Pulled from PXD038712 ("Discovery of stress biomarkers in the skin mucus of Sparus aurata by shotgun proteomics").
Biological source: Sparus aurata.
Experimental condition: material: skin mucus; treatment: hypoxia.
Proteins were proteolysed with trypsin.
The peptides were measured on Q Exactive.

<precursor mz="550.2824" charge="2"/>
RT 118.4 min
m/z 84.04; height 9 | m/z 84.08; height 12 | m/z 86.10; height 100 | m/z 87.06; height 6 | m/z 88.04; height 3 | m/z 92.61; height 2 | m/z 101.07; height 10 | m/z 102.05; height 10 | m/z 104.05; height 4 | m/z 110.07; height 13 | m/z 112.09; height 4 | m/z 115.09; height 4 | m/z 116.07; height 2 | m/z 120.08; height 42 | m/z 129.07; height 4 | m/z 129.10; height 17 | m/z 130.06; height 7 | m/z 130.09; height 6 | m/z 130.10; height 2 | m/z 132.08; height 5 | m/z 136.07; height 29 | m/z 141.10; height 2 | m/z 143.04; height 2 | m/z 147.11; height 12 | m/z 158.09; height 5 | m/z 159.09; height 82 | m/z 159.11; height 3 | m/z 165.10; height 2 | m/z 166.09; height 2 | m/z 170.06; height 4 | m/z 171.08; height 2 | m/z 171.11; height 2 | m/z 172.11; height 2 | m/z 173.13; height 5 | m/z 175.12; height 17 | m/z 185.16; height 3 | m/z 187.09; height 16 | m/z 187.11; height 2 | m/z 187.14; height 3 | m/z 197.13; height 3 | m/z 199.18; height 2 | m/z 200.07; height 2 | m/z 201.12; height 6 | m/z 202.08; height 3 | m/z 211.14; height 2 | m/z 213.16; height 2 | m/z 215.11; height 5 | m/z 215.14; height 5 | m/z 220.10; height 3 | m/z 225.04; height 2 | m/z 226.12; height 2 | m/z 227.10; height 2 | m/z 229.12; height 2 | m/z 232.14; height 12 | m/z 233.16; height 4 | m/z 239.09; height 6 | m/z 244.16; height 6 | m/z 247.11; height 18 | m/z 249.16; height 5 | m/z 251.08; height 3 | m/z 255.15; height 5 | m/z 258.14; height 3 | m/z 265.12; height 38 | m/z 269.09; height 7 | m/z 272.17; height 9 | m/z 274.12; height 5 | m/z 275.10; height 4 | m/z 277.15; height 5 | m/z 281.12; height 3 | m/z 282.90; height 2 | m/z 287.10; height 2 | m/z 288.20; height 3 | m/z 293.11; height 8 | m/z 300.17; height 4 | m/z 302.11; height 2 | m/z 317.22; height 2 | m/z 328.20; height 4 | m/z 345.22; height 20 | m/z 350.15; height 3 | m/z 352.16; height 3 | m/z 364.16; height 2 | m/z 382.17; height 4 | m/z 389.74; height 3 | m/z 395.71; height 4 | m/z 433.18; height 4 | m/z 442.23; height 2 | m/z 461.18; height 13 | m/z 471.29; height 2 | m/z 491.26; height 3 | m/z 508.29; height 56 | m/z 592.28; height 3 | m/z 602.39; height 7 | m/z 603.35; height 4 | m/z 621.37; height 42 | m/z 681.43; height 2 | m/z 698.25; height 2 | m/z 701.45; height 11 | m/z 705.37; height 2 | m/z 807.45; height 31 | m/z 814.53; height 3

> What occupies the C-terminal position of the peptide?
Residue: arginine (R).

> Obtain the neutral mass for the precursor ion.
It is 1098.550 Da, since (m/z − 1.00728) × 2 gives that value.

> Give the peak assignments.
mz,ion
84.04,immonium E-18
86.10,immonium L/I
102.05,a1
112.09,immonium R-17
136.07,immonium Y
158.09,y1-17
159.09,immonium W
171.11,int(LG)
175.12,y1
215.11,y2-17
232.14,y2
249.16,int(LY-28)
265.12,a2
272.17,int(WL-28)
275.10,b2-18
277.15,int(LY)
293.11,b2
300.17,int(WL)
328.20,y3-17
345.22,y3
350.15,int(YW)
395.71,y6-17^2+
461.18,b3-18
491.26,y4-17
508.29,y4
621.37,y5
807.45,y6

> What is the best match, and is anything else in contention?
EYWLYLGR, secure, 99%

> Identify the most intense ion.
Ion immonium L/I is the peak at m/z 86.10: the immonium ion of leucine or isoleucine.

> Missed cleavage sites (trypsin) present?
No site was missed.